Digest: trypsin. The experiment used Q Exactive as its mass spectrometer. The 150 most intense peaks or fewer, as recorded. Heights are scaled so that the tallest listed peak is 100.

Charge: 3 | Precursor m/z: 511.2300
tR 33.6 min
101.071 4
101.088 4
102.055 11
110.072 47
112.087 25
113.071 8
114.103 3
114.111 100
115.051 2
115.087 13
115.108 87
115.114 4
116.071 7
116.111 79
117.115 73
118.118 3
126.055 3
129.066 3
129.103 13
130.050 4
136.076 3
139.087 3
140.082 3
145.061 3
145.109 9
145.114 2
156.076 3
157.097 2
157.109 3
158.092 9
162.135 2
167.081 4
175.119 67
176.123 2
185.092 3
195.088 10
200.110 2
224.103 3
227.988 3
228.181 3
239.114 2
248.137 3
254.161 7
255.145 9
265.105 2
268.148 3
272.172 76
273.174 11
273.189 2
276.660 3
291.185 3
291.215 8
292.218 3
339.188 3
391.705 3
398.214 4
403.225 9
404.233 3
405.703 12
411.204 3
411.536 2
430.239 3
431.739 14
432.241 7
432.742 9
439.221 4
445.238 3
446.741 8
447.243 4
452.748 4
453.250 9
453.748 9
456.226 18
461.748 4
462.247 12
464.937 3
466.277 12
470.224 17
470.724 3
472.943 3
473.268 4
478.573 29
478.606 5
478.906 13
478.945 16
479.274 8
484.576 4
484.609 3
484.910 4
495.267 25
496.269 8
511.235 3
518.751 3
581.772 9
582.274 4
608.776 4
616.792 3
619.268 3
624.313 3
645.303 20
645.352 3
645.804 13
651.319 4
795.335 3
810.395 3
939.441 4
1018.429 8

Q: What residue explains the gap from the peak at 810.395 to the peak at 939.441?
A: The step is 129.046; glutamate (E) has residue mass 129.043 and matches it.

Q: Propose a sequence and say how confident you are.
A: (+144.10)-GHGREEEPGS(+79.97)PR (0.99)

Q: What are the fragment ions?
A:
Imm-E 102.055
Imm-H 110.072
Imm-R-17 112.087
tag reporter 114.103
tag reporter 114.111
tag reporter 115.108
tag reporter 115.114
tag reporter 116.111
tag reporter 117.115
tag reporter iso1 118.118
tag ion 145.109
y1-18 157.109
y1-17 158.092
y1 175.119
y1 iso1 176.123
internal-HG 195.088
y5-98^2 248.137
y2-18 254.161
y2-17 255.145
b4-17^2 268.148
y2 272.172
y2 iso1 273.174
b4^2 276.660
b2 339.188
y4-98 398.214
b6^2 405.703
b7^2 470.224
b7^2 iso1 470.724
precursor-98^3 478.573
precursor-98^3 iso1 478.906
y5-98 495.267
y5-98 iso1 496.269
precursor^3 511.235
b8^2 518.751
b10-98^2 581.772
b10-98^2 iso1 582.274
y11-98^2 616.792
y6-98 624.313
b6 810.395
b7 939.441

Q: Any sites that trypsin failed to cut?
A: 1 found, after R4.

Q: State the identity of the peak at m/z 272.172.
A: m/z 272.172 is identified as y2, representing the last 2 residues (PR), charge 1+.

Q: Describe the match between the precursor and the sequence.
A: -1.1 ppm, based on a calculated m/z of 511.2305.

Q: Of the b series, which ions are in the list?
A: b2, b4, b6, b7 and b8.